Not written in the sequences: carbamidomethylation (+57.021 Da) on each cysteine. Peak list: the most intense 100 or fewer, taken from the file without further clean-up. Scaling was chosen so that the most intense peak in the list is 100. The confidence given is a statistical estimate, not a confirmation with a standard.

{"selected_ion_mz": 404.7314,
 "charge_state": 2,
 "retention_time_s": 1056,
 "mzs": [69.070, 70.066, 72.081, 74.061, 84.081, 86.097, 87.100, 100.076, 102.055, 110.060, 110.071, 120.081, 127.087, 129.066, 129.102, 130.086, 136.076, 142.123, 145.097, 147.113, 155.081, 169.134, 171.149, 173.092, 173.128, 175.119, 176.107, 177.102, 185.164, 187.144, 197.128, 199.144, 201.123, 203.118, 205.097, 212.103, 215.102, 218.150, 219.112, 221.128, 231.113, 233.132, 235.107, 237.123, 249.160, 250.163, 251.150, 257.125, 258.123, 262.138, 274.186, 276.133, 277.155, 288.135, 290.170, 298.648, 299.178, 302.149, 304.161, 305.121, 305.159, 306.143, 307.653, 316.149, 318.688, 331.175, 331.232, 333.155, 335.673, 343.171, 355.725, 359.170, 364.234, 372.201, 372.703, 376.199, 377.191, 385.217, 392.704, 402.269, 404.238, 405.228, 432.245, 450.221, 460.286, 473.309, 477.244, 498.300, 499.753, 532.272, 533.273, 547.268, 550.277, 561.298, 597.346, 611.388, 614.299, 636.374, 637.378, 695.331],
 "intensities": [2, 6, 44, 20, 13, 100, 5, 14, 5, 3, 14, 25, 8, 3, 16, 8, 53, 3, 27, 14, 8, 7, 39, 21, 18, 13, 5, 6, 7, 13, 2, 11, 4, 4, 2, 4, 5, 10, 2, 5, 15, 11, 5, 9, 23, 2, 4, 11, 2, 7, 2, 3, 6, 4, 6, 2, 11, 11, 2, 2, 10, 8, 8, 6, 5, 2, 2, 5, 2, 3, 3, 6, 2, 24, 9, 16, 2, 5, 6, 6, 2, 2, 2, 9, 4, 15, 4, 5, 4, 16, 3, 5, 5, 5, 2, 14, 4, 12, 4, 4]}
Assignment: ATYAAIAK 0.99
Modified residues: none; Formula: C37H61N9O11; Mass error: -1.0 ppm; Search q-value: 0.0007; Observed mass: 807.448 Da
Ion assignments:
* 147.113 = y1
* 218.150 = y2
* 331.232 = y3
* 402.269 = y4
* 473.309 = y5
* 636.374 = y6
* 318.688 = y6 2+
* 173.092 = b2
* 129.102 = y1-H2O
* 130.086 = y1-NH3
* 201.123 = y2-NH3
* 155.081 = b2-H2O
* 145.097 = a2
* 306.143 = internal-YAA
* 74.061 = imm. T
* 84.081 = imm. K-NH3
* 86.097 = imm. L/I
* 136.076 = imm. Y
* 87.100 = imm. L/I 13C
* 637.378 = y6 13C

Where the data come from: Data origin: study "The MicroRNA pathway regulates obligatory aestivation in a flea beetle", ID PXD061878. Sample organism: Psylliodes chrysocephalus. Proteolysis was carried out with trypsin. The instrument was Q Exactive, and the fragmentation method was HCD.